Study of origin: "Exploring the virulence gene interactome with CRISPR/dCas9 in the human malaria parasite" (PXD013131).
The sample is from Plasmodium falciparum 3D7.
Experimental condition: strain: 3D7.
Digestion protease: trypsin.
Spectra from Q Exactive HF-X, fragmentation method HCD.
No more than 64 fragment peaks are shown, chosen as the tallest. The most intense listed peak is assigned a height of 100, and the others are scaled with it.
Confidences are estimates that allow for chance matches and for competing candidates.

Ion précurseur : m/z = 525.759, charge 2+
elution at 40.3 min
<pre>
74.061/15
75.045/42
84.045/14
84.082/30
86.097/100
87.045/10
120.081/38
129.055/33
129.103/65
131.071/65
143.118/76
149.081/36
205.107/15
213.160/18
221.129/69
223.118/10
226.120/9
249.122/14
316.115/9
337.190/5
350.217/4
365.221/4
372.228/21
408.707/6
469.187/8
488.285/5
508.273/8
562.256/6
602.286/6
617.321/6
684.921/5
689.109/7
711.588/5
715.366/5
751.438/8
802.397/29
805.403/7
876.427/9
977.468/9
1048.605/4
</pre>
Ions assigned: 86.097: imm. L/I, 221.129: a2, 129.103: y1-H2O, 120.081: imm. F, 84.082: imm. K-NH3, 802.397: y7, 372.228: y3, 74.061: a1, 84.045: imm. Q-NH3, 249.122: b2, 602.286: y5, 715.366: y6
Best match: TFSLDDPQK, confident, 99%
Calculated monoisotopic mass: 1049.5029 Da
Intensity explained: 48%
Protein match: Rhoptry-associated protein 3 (PF3D7_0501500, Q8I485)
Location: 262-270
Species: Plasmodium falciparum
Neutral mass: 1049.503 Da
Residues whose order the peaks leave open: T1-F2, P7-K9